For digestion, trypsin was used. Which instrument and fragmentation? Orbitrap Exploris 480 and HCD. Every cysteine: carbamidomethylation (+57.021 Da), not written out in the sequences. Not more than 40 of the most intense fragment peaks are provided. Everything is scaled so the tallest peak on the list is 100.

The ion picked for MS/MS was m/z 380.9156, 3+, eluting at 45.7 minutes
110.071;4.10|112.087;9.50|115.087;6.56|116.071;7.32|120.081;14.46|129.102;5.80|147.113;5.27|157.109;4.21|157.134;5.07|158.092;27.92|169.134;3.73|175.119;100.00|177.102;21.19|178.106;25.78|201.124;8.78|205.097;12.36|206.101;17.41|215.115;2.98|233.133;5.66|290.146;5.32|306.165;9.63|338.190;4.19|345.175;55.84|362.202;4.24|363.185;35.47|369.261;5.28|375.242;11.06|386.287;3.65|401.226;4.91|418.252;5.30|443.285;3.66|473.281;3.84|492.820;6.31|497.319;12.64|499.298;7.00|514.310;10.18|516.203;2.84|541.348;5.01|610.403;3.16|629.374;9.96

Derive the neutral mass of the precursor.
It comes to 1139.725 Da, via (m/z − 1.00728) × 3.

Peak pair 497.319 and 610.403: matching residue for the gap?
The two peaks differ by 113.084; this matches leucine or isoleucine (L/I), residue mass 113.084.

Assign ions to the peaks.
175.119 is y1 +R, 418.252 is y3 +SR, 443.285 is y7^2+, 492.820 is y8^2+ +V, 369.261 is b3 +RVL, 497.319 is b4 +Q, 610.403 is b5 +I, 157.109 is y1-18, 158.092 is y1-17, 401.226 is y3-17, 514.310 is y4-17, 120.081 is b2-17^2+, 375.242 is precursor-17^3+, 201.124 is int. LS, 112.087 is immonium R-17

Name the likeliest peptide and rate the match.
RVLQILSRR [99%]

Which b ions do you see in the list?
b3, b4 and b5.

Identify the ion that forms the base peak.
Ion y1 is the peak at m/z 175.119: the last residue (R), charge 1+.

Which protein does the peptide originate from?
Chaperone protein ClpB (clpB, A0A857DIZ3), residues 192 to 200.